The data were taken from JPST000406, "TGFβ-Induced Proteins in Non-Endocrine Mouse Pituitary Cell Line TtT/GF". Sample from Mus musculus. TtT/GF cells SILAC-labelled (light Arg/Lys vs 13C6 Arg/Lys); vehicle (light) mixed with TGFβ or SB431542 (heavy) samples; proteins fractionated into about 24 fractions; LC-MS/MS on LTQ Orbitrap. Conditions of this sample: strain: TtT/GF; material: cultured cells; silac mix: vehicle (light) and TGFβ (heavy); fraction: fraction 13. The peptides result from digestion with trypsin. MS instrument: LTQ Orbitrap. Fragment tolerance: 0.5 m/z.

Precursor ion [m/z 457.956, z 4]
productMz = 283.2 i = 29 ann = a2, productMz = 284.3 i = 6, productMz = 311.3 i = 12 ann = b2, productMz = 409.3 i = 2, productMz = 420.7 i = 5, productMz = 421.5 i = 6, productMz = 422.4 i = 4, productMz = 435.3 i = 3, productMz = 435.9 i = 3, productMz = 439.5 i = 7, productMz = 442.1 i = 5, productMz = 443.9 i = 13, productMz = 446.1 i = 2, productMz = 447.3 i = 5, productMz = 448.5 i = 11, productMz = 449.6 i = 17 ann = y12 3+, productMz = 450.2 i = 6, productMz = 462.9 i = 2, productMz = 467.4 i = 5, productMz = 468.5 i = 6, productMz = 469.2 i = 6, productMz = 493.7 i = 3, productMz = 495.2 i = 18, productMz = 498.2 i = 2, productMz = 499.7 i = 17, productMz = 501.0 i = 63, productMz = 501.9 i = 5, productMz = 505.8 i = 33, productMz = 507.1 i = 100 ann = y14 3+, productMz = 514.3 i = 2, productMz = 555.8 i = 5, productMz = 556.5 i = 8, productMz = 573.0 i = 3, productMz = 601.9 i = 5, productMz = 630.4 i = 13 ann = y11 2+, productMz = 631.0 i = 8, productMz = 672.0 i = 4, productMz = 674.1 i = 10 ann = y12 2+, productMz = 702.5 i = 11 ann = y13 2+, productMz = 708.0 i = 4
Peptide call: YFDGSGGNNHAVEHYR(+6) [favoured, 65%]